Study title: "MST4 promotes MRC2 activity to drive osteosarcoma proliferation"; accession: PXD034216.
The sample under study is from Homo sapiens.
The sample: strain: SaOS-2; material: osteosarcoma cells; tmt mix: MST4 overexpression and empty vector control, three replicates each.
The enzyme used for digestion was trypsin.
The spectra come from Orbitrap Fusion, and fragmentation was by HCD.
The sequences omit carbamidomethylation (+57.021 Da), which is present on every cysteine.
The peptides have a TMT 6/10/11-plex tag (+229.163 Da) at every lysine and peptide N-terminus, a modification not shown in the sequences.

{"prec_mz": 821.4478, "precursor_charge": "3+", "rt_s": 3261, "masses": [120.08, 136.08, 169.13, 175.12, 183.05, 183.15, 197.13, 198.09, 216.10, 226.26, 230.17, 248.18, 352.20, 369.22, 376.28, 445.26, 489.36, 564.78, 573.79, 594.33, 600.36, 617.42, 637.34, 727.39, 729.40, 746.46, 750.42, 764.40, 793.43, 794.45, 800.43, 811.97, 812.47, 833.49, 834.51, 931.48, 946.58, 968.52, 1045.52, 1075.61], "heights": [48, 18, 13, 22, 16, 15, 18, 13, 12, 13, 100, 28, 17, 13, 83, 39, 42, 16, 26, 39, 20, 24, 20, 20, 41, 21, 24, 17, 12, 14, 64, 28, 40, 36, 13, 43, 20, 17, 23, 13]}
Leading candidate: QLEEAMNTQLELSEQLK (secure)
Mods: only the fixed ones | Molecular formula: C100[13C]8H182N24[15N]2O36S | Calculated mass: 2461.3140 Da | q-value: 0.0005 | Protein: GRIP and coiled-coil domain-containing protein 2 (GCC2, Q8IWJ2) | Organism: Homo sapiens | Measured neutral mass: 2461.322 Da | Residues whose order the peaks leave open: Q1-E3, T8-L10
Fragment matches: 230.17 is tag ion; 376.28 is y1; 489.36 is y2; 600.36 is b3; 617.42 is y3; 729.40 is b4; 746.46 is y4; 800.43 is b5; 833.49 is y5; 931.48 is b6; 946.58 is y6; 1045.52 is b7; 1075.61 is y7